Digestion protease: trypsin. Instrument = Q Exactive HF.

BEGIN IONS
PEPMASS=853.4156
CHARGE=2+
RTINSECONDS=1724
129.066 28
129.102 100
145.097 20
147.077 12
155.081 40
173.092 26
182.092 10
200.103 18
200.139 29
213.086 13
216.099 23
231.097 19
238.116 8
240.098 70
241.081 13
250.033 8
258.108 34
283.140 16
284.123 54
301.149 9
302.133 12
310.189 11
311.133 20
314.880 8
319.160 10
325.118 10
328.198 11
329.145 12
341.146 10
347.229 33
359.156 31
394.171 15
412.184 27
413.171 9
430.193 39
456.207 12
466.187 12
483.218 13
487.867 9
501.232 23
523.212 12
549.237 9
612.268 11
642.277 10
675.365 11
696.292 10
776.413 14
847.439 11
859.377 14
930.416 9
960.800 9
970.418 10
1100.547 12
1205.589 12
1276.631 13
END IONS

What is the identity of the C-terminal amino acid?
Serine, symbol S.

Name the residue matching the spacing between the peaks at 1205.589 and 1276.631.
The spacing of 71.042 matches alanine (A), whose residue mass is 71.037.

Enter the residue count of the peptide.
Length: 16 residues.

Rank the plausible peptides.
ATEQATEQATEQAKLS, high, 99%

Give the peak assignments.
145.097 -> a2, 155.081 -> b2-H2O, 173.092 -> b2, 283.140 -> internal-QAT-H2O, 284.123 -> b3-H2O, 301.149 -> internal-QAT, 302.133 -> b3, 311.133 -> internal-EQA-H2O, 328.198 -> internal-QAK, 329.145 -> internal-EQA, 341.146 -> internal-TEQ-H2O, 347.229 -> y3, 359.156 -> internal-TEQ, 412.184 -> b4-H2O, 413.171 -> b4-NH3, 430.193 -> b4, 483.218 -> b5-H2O, 501.232 -> b5, 675.365 -> y6, 776.413 -> y7, 847.439 -> y8, 859.377 -> b8, 930.416 -> b9, 1205.589 -> y11, 1276.631 -> y12

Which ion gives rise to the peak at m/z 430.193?
The peak at m/z 430.193 belongs to b4, i.e. the first 4 residues (ATEQ), charge 1+.

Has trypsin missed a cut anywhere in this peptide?
Cleavage did not occur after K14; the total is 1.

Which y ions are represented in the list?
y3, y6, y7, y8, y11 and y12.